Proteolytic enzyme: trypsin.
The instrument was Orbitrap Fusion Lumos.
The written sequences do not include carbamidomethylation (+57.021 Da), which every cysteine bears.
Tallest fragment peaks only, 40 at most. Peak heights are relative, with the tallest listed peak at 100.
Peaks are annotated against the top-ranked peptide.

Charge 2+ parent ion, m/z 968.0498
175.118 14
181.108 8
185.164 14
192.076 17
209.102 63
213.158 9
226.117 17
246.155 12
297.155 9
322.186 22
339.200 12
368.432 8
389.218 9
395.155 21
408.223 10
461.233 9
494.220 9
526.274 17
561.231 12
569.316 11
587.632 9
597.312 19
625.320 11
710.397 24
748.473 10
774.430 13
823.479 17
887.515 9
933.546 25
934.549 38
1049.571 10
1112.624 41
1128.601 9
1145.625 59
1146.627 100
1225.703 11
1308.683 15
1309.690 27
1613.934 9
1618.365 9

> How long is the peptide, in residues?
18 residues.

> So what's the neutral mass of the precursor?
With 1.00728 as the proton mass, (m/z − 1.00728) × 2 = 1934.085 Da.

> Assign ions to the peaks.
a(2)+ = 181.108 | b(2)+ = 209.102 | b(3)+ = 322.186 | int IPQ = 339.200 | int LGFA = 389.218 | y(4)+ = 461.233 | b(5)+ = 526.274 | a(6)+ = 569.316 | b(6)+ = 597.312 | b(7)+ = 710.397 | y(7)+ = 774.430 | b(8)+ = 823.479 | y(8)+ = 887.515 | y(10)+ = 1112.624 | y(11)+ = 1225.703

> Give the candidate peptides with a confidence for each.
AHLGFAIIPQLSILNEAK (confidence 0.99)

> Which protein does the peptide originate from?
Transcriptional regulator, LysR family (Fjoh_4028, A5FCM7), residues 236 to 253.

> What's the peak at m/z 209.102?
m/z 209.102 is b(2)+: the first 2 residues (AH), charge 1+.

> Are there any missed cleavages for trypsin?
No site was missed.

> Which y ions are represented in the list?
y4, y7, y8, y10 and y11.